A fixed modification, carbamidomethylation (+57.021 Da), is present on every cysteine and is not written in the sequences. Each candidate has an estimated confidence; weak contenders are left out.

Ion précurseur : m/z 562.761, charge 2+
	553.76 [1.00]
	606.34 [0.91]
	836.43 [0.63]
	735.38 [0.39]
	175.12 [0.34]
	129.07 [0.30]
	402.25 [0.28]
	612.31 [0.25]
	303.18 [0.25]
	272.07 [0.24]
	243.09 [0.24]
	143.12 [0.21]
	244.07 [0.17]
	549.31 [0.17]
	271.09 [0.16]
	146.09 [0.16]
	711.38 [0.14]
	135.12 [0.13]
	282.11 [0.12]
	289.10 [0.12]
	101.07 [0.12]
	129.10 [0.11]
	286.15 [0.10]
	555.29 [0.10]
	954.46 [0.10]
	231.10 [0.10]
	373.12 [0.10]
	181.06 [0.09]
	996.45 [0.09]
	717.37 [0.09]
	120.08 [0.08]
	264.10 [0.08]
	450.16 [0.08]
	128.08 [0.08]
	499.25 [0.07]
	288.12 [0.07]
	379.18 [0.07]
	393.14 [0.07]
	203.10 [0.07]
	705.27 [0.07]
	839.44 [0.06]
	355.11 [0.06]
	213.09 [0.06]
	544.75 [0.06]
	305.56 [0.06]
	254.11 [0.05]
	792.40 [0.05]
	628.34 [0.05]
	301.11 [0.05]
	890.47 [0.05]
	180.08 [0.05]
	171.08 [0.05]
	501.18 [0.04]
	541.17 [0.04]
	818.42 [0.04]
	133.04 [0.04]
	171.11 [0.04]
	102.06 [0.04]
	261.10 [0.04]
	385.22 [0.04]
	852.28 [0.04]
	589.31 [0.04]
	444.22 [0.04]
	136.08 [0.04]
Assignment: QCTEGFVQR
Confidence: 0.99
Modifications: only the fixed ones; Molecular formula: C46H73N15O16S; Share of listed intensity explained: 63%; Bonds covered: 8 of 8; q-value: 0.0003; Source protein: Aggrecan core protein (Acan, Q61282); Measured neutral mass: 1123.507 Da; Termini: one end was not made by the enzyme; Order not shown by the fragments: none
Peak labels:
	553.76 [1.00] [parent-H2O^2]
	606.34 [0.91] [y5]
	836.43 [0.63] [y7]
	735.38 [0.39] [y6]
	175.12 [0.34] [y1]
	129.07 [0.30] [n/a]
	402.25 [0.28] [y3]
	612.31 [0.25] [n/a]
	303.18 [0.25] [y2]
	272.07 [0.24] [b2-NH3]
	243.09 [0.24] [n/a]
	143.12 [0.21] [n/a]
	244.07 [0.17] [n/a]
	549.31 [0.17] [y4]
	271.09 [0.16] [b2-H2O]
	146.09 [0.16] [n/a]
	711.38 [0.14] [n/a]
	135.12 [0.13] [n/a]
	282.11 [0.12] [n/a]
	289.10 [0.12] [b2]
	101.07 [0.12] [a1]
	129.10 [0.11] [n/a]
	286.15 [0.10] [y2-NH3]
	555.29 [0.10] [n/a]
	954.46 [0.10] [n/a]
	231.10 [0.10] [internal TE]
	373.12 [0.10] [b3-NH3]
	181.06 [0.09] [n/a]
	996.45 [0.09] [y8]
	717.37 [0.09] [y6-H2O]
	120.08 [0.08] [Imm-F]
	264.10 [0.08] [n/a]
	450.16 [0.08] [n/a]
	128.08 [0.08] [n/a]
	499.25 [0.07] [n/a]
	288.12 [0.07] [internal TEG]
	379.18 [0.07] [n/a]
	393.14 [0.07] [n/a]
	203.10 [0.07] [internal TE-CO]
	705.27 [0.07] [b6-H2O]
	839.44 [0.06] [n/a]
	355.11 [0.06] [n/a]
	213.09 [0.06] [internal TE-H2O]
	544.75 [0.06] [n/a]
	305.56 [0.06] [n/a]
	254.11 [0.05] [n/a]
	792.40 [0.05] [n/a]
	628.34 [0.05] [n/a]
	301.11 [0.05] [n/a]
	890.47 [0.05] [n/a]
	180.08 [0.05] [n/a]
	171.08 [0.05] [n/a]
	501.18 [0.04] [b4-H2O]
	541.17 [0.04] [n/a]
	818.42 [0.04] [y7-H2O]
	133.04 [0.04] [Imm-C(cam)]
	171.11 [0.04] [n/a]
	102.06 [0.04] [Imm-E]
	261.10 [0.04] [a2]
	385.22 [0.04] [y3-NH3]
	852.28 [0.04] [n/a]
	589.31 [0.04] [y5-NH3]
	444.22 [0.04] [n/a]
	136.08 [0.04] [n/a]

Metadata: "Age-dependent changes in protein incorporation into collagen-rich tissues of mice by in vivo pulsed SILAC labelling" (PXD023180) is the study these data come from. Taxonomy: Mus musculus. The sample: treatment: pulsed SILAC heavy lysine diet. Digestion enzyme: trypsin. Fragmentation was carried out by HCD.